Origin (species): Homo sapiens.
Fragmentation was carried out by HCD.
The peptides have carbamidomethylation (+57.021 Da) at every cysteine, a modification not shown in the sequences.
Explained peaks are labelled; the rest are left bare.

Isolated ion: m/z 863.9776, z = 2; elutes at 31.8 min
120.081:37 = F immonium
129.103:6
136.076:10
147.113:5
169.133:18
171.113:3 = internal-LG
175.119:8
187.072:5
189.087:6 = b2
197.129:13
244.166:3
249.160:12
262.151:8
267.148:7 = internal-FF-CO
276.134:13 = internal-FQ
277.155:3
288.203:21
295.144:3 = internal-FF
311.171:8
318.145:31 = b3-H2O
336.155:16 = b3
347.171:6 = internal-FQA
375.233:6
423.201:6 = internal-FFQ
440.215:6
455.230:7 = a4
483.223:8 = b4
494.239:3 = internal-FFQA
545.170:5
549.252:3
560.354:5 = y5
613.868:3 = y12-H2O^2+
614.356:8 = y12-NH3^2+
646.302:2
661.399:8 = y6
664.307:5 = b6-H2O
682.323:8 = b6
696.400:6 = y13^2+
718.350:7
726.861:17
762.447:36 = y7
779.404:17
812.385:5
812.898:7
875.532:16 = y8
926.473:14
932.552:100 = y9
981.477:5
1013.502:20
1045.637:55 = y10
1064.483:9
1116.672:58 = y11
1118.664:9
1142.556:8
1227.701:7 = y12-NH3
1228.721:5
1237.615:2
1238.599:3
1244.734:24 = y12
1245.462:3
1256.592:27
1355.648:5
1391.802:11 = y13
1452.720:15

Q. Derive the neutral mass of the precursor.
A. Mass (neutral) 1725.941 Da, computed as (m/z − 1.00728) × 2.

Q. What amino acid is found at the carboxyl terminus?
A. Glycine, G.

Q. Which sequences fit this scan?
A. TSFFQALGITTKISRG (very strong, 99%)

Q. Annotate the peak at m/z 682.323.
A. It is b6 at m/z 682.323: the first 6 residues (TSFFQA), charge 1+.